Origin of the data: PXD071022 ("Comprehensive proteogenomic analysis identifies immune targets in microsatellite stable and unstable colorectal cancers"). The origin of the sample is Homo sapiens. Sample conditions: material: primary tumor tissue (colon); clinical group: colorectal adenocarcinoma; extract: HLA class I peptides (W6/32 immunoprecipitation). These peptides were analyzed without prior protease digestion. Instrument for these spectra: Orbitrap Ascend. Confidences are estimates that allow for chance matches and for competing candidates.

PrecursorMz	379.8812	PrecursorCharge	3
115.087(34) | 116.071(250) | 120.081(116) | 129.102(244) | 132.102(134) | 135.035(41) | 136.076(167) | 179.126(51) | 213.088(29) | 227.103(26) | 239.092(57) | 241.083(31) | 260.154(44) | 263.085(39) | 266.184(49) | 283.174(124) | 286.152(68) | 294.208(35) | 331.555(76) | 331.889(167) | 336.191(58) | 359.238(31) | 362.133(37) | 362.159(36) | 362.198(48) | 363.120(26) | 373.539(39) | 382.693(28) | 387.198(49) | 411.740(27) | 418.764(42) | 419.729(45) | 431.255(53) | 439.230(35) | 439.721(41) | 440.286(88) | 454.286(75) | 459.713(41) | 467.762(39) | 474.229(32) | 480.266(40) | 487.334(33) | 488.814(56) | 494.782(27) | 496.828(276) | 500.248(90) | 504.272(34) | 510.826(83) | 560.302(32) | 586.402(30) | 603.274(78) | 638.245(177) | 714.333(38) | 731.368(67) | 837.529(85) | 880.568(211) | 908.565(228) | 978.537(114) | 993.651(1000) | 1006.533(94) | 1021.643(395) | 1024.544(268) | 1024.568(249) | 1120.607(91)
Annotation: [(132.102, "y1"), (286.152, "b2"), (387.198, "b3"), (474.229, "b4"), (603.274, "b5"), (731.368, "b6"), (439.721, "b7^2"), (1006.533, "b8"), (978.537, "a8"), (120.081, "imm. F")]
Peptide call: RETSEKFKL
Confidence: good
Theoretical neutral mass: 1136.6190 Da
Intensity explained: 12%
Cleavages seen: 7 of 8
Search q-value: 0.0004
Source protein: Nuclear receptor coactivator 4 (NCOA4, Q13772)
Location: 322-330
Taxon: Homo sapiens
Observed mass: 1136.622 Da
Residues whose order the peaks leave open: R1-E2